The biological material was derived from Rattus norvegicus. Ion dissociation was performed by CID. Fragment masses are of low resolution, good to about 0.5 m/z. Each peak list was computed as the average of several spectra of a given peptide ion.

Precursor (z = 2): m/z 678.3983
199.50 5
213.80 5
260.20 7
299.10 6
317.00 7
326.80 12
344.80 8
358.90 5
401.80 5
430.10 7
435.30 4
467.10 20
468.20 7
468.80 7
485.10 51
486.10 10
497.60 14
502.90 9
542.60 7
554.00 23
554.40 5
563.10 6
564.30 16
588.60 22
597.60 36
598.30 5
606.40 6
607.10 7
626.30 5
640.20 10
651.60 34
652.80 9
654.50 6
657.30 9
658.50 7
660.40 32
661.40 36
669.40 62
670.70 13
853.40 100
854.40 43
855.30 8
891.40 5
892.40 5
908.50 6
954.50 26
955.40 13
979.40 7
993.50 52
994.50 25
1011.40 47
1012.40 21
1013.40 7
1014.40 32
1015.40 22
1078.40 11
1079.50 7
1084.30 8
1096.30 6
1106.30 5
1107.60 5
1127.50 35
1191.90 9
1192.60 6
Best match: GSSLGTPVNLAVLK - very high
Molecular formula: C60H106N16O19 | Explained intensity: 46% | Backbone bonds with an ion: 7 of 13 | Residues whose order the peaks leave open: G1-S2, S3-L4, P7-V8, N9-L10, A11-V12, L13-K14
Assignments: 260.20 (y2); 317.00 (a4); 430.10 (y4); 485.10 (b6-H2O); 486.10 (b6-H2O M+1); 502.90 (b6); 554.00 (y11-H2O^2); 606.40 (y12^2); 640.20 (y6-NH3); 657.30 (y6); 669.40 (precursor-H2O^2); 853.40 (y8); 854.40 (y8 M+1); 908.50 (b10-H2O); 954.50 (y9); 955.40 (y9 M+1); 979.40 (b11-H2O); 1011.40 (y10); 1012.40 (y10 M+1); 1078.40 (b12-H2O); 1096.30 (b12); 1107.60 (y11-NH3); 1192.60 (b13-NH3)